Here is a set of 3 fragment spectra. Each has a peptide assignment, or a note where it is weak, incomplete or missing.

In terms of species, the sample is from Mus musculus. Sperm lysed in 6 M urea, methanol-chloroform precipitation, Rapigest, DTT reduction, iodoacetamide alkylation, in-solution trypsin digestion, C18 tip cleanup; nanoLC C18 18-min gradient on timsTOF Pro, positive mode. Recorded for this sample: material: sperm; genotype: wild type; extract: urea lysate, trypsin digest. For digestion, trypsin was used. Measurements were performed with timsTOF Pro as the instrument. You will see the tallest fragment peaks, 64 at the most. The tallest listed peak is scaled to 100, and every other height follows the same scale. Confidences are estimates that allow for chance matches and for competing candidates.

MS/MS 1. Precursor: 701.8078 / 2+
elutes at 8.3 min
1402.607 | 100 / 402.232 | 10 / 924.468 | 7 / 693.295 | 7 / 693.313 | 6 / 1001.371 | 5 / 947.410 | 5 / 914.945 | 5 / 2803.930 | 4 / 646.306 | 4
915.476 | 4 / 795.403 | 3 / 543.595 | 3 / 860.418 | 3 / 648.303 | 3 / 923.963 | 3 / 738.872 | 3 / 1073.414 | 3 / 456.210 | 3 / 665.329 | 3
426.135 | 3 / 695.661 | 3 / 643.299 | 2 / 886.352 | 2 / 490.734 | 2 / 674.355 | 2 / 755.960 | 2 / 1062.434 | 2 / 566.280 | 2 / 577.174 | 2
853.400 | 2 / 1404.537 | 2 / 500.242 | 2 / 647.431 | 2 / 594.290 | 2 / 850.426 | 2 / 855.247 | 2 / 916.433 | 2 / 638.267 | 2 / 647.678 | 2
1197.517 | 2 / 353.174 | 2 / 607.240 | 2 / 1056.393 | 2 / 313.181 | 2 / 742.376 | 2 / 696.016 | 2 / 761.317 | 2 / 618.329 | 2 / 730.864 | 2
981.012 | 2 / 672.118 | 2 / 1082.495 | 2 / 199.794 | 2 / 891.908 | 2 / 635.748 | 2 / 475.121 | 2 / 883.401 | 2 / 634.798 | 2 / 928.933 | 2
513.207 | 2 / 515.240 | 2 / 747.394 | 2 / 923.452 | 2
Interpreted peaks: 402.232 is y_4, 646.306 is y_6, 761.317 is y_7, 947.410 is y_8, 1062.434 is y_9, 456.210 is b_4, 886.352 is b_7, 1001.371 is b_8, 500.242 is y_5-NH3, 313.181 is a_3, 693.295 is prec-NH3^2, 1402.607 is prec
Possible identities:
#1 KPDDWDEDAPSK (very strong)
Formula: C60H87N15O24 | Theoretical neutral mass: 1401.6048 Da | Explained intensity: 54% | Bond coverage: 6 of 11 | Termini: one end was not made by the enzyme

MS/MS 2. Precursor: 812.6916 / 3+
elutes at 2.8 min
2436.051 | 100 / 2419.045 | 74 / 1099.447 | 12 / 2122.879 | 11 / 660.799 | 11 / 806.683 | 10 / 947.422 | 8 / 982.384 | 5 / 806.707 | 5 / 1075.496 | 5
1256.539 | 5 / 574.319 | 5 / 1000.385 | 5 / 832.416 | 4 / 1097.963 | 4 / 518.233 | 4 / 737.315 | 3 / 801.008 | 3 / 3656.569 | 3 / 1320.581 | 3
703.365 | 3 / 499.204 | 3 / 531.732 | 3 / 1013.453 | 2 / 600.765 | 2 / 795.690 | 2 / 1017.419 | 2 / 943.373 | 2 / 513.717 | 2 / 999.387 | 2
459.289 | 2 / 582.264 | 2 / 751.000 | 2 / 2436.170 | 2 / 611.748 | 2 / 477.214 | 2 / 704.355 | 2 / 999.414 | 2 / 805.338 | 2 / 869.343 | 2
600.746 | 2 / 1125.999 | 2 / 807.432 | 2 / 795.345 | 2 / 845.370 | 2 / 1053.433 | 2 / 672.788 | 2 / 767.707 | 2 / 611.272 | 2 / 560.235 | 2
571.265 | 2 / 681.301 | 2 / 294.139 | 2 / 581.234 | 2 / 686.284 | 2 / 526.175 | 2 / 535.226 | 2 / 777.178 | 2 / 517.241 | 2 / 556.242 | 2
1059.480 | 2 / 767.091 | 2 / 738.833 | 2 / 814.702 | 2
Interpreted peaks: 459.289 is y_4, 574.319 is y_5, 703.365 is y_6, 832.416 is y_7, 947.422 is y_8, 1075.496 is y_9, 1320.581 is y_12, 660.799 is y_12^2, 738.833 is y_14^2, 2122.879 is y_20, 1125.999 is y_21^2, 751.000 is y_21^3, 294.139 is b_5^2, 845.370 is b_7, 1017.419 is b_9, 681.301 is b_13^2, 1053.433 is y_20-NH3^2, 943.373 is b_8-NH3, 999.414 is b_9-H2O, 1000.385 is b_9-NH3, 1099.447 is b_10-NH3, 600.746 is b_11-NH3^2, 1256.539 is b_12-H2O, 672.788 is b_13-NH3^2, 806.683 is prec-H2O^3, 2436.051 is prec
Possible identities:
#1 [+57.0215]-QKSDAEEDGVTGSQDEEDSKPK (moderate)

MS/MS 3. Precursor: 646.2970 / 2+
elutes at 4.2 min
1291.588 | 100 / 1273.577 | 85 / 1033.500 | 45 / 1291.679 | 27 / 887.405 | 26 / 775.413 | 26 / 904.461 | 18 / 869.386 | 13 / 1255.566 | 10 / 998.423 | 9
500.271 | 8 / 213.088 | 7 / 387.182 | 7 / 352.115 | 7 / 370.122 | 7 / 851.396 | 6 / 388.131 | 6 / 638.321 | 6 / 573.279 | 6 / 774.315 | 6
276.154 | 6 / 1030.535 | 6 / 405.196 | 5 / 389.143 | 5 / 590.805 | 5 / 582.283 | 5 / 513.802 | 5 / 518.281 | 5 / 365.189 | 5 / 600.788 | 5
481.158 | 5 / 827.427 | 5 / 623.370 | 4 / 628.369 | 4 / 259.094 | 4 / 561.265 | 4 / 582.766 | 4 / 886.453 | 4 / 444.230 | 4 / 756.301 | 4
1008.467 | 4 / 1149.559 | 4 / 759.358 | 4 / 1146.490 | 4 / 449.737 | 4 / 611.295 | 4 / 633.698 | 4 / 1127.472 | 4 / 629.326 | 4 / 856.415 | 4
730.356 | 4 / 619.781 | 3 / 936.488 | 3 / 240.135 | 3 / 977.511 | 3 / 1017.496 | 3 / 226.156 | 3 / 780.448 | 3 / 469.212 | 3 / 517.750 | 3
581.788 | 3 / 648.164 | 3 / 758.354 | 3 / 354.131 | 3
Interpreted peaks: 276.154 is y_2, 405.196 is y_3, 518.281 is y_4, 775.413 is y_6, 904.461 is y_7, 1033.500 is y_8, 581.788 is y_9^2, 259.094 is b_2, 388.131 is b_3, 774.315 is b_6, 887.405 is b_7, 387.182 is y_3-H2O, 500.271 is y_4-H2O, 628.369 is y_5-H2O, 886.453 is y_7-H2O, 444.230 is y_7-NH3^2, 370.122 is b_3-H2O, 756.301 is b_6-H2O, 869.386 is b_7-H2O, 998.423 is b_8-H2O, 1127.472 is b_9-H2O, 1291.588 is prec
Possible identities:
#1 EEEEEKLEEK (very strong)
Formula: C53H86N12O25 | Theoretical neutral mass: 1290.5827 Da | Explained intensity: 52% | Bond coverage: 7 of 9 | Termini: one end was not made by the enzyme